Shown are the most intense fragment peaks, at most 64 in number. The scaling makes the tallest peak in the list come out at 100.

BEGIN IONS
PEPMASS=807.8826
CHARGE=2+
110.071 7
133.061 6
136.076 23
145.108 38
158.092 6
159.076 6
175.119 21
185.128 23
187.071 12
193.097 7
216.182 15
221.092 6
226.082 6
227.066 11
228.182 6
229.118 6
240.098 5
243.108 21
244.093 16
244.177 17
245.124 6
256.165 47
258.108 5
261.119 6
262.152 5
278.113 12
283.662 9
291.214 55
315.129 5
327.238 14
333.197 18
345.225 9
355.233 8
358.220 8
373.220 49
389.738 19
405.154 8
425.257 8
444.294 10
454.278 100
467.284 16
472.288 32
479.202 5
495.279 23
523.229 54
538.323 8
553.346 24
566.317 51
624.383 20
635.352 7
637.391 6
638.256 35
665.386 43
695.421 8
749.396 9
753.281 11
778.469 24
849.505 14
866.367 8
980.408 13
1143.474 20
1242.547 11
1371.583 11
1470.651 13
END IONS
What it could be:
  (itraq4)-VEVYNIDDTC(cam)SR - almost certain, 99%
Mods: an iTRAQ 4-plex tag on the N-terminus and carbamidomethylation on C10
Chemical formula: C64[13C]3H107N18[15N]O25S
Monoisotopic mass: 1613.7477 Da
Precursor error: +1.8 ppm
Intensity explained: 48%
Bonds covered: 10 of 11
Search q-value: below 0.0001
Precursor neutral mass: 1613.751 Da
Order not fixed by the main ion series: T9-C10
Ion assignments: imm(Y) = 136.076; whole tag = 145.108; y1-NH3 = 158.092; y1 = 175.119; a1 = 216.182; int EV = 229.118; b1 = 244.177; y2-NH3 = 245.124; y2 = 262.152; int YN = 278.113; a2 = 345.225; b2 = 373.220; y3-NH3 = 405.154; a3 = 444.294; b3-H2O = 454.278; b3 = 472.288; y4 = 523.229; b4 = 635.352; y5 = 638.256; b5 = 749.396; y6 = 753.281; y7 = 866.367; y8 = 980.408; y9 = 1143.474; y10 = 1242.547; y11 = 1371.583

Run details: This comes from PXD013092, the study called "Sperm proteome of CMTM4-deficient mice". Material from Mus musculus was analysed. Sample conditions: material: sperm; itraq mix: Cmtm4 knockout and wild type. Digestion enzyme: trypsin. Acquisition was done on Q Exactive.